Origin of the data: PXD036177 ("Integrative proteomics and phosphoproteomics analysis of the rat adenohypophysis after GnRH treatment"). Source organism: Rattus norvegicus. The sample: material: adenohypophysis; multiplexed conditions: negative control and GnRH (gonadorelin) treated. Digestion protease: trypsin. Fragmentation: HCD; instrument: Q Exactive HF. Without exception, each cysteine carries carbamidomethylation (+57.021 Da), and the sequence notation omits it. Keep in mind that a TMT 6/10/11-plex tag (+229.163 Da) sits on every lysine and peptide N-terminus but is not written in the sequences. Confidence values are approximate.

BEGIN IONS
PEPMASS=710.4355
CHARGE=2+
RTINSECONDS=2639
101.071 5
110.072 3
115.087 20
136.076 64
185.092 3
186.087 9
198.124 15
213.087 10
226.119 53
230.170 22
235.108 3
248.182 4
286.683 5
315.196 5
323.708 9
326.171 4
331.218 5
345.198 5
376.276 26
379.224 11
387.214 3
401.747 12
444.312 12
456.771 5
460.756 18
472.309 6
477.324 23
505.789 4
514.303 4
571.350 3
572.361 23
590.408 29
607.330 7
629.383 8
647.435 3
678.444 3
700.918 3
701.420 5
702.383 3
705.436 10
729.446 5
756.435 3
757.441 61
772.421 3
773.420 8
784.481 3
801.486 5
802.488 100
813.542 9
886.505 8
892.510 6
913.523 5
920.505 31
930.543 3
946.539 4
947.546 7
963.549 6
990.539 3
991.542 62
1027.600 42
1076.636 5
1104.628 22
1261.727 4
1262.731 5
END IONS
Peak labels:
376.276: y1
813.542: y5
345.198: b1
607.330: b3
701.420: precursor-H2O 2+
136.076: immonium Y
230.170: cleaved tag
Peptide: DVYPNLLK (40%); or LLQMDLTK (5%)
The fragments do not clearly separate these candidates.